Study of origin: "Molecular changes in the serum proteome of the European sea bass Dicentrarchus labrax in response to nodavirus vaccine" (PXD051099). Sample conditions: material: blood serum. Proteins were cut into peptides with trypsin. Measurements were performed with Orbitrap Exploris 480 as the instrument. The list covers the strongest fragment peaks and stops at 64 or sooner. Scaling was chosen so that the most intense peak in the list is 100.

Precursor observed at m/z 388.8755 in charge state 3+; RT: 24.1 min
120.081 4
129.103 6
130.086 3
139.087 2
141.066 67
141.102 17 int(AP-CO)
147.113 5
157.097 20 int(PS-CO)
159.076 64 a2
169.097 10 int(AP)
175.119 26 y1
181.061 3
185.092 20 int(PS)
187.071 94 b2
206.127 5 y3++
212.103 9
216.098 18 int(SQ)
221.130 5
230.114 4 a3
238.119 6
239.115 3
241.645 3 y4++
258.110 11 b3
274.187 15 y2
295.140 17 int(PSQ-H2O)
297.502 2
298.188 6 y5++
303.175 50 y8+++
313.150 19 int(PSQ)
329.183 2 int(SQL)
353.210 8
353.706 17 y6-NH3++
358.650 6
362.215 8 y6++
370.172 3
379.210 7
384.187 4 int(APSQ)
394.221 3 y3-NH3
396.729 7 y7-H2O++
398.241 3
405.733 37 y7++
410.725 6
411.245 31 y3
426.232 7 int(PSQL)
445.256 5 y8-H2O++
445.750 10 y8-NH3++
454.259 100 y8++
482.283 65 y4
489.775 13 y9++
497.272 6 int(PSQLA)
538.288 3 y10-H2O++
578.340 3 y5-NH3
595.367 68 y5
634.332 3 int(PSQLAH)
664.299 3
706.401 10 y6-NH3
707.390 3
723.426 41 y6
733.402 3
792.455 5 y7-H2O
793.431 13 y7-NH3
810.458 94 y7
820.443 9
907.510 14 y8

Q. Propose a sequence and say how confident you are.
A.
- ADAPSQLAHVR (firm, 99%)